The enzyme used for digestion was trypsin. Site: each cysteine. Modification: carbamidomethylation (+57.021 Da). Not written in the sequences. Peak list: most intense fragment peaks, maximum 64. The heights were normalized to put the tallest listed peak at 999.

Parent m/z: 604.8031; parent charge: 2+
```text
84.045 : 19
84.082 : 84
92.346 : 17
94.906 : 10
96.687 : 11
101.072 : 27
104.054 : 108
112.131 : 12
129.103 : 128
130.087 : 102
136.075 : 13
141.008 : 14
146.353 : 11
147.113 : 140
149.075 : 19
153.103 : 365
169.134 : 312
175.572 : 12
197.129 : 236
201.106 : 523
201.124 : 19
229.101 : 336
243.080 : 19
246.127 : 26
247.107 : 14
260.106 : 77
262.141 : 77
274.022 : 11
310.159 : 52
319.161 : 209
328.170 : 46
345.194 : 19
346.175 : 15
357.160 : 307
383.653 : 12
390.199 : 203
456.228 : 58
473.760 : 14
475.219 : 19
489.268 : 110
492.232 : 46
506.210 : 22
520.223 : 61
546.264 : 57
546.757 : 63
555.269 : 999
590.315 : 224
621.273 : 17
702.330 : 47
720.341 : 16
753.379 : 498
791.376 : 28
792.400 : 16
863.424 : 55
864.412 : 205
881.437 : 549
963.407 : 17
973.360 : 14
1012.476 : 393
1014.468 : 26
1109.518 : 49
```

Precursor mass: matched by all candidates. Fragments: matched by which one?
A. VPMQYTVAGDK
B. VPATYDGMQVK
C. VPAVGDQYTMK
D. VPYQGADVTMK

Answer A: VPMQYTVAGDK. Tally of matched b and y ions: 14 for A, 6 for B, 5 for C and 5 for D.

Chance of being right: 99%
Peak annotations: Q-NH3 immonium (84.045), K-NH3 immonium (84.082), Q immonium (101.072), M immonium (104.054), y1-H2O (129.103), y1-NH3 (130.087), Y immonium (136.075), y1 (147.113), a2 (169.134), b2 (197.129), internal-PM-CO (201.106), internal-TV (201.124), internal-PM (229.101), internal-MQ (260.106), y2 (262.141), b3-H2O (310.159), y3 (319.161), b3 (328.170), internal-PMQ (357.160), y4 (390.199), b4 (456.228), y5 (489.268), internal-PMQY (520.223), y10-H2O^2+ (546.264), y10-NH3^2+ (546.757), y10^2+ (555.269), y6 (590.315), internal-PMQYT (621.273), b6-H2O (702.330), b6 (720.341), y7 (753.379), y8-H2O (863.424), y8-NH3 (864.412), y8 (881.437), y9 (1012.476)